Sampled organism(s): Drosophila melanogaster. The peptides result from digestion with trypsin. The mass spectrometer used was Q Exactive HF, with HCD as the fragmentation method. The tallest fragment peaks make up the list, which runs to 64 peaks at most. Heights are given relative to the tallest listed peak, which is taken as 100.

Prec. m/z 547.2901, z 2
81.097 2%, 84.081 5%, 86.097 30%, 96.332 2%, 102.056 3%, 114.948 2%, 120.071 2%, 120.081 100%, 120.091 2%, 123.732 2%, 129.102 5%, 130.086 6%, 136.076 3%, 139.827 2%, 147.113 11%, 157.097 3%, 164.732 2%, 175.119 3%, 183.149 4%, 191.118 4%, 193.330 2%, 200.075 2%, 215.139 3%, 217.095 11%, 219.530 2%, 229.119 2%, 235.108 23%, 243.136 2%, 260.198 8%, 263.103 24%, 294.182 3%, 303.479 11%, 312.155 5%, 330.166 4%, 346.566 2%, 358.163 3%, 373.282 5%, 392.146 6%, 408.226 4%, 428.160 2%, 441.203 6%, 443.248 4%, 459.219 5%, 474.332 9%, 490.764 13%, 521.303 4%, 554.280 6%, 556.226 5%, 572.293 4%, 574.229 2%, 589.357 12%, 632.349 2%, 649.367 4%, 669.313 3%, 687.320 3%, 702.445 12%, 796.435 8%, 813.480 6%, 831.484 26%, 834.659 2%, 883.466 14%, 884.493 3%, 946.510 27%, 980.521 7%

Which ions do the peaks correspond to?
147.113 (y1), 260.198 (y2), 373.282 (y3), 474.332 (y4), 589.357 (y5), 702.445 (y6), 831.484 (y7), 946.510 (y8), 263.103 (b2), 392.146 (b3), 129.102 (y1-18), 130.086 (y1-17), 813.480 (y7-18), 235.108 (a2), 215.139 (int. TL), 229.119 (int. LD), 243.136 (int. EL), 312.155 (int. LDT-18), 330.166 (int. LDT), 358.163 (int. DEL), 443.248 (int. LDTL), 84.081 (imm. K-17), 86.097 (imm. L/I), 102.056 (imm. E), 120.081 (imm. F)

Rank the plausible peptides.
FDELDTLIK 0.90

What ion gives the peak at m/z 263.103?
m/z 263.103 corresponds to b2, i.e. the first 2 residues (FD), charge 1+.

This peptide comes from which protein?
pantothenate kinase (fbl, Q9NHN2), residues 237 to 245; it is shared, with other genes numbering 1.

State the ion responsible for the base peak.
The signal at m/z 120.081 is annotated imm. F: the immonium ion of phenylalanine.